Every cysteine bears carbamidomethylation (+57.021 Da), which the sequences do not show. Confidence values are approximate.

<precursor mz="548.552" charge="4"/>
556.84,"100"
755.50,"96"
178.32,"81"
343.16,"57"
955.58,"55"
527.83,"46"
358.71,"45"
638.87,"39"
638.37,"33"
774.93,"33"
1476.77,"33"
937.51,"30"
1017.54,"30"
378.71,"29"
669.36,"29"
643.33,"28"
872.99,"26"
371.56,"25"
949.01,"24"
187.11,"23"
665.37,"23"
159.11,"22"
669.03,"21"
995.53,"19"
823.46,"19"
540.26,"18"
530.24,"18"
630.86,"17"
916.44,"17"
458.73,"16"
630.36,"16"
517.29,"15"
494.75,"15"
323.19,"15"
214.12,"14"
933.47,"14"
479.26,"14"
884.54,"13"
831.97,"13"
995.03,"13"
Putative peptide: SVDEVLLCYPGILAVIHHR
Probability correct: 90%
Bond coverage: 12 of 18
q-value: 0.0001
Fragment ions:
ion	m/z
y10^2+	556.84
y10^3+	371.56
y11^2+	638.37
y12^3+	479.26
y13^2+	774.93
y17^3+	669.03
z5^2+	323.19
z6^2+	358.71
z11^2+	630.36
z14^2+	823.46
z15^2+	872.99
z16^2+	937.51
z17^2+	995.03
b2	187.11
b5	530.24
b6	643.33
b8	916.44
c8	933.47
c13	1476.77
c17^2+	949.01
c18^2+	1017.54
a2	159.11
z11^2+ M+1	630.86
y11^2+ M+1	638.87
y17^3+ M+1	669.36
z17^2+ M+1	995.53

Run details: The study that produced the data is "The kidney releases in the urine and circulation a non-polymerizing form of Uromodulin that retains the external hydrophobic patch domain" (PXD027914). Sample conditions: organism: Homo sapiens; method: Orbitrap Fusion Lumos, trypsin digest, EThcD. Digestion of the proteins employed trypsin. Fragmented using EThcD.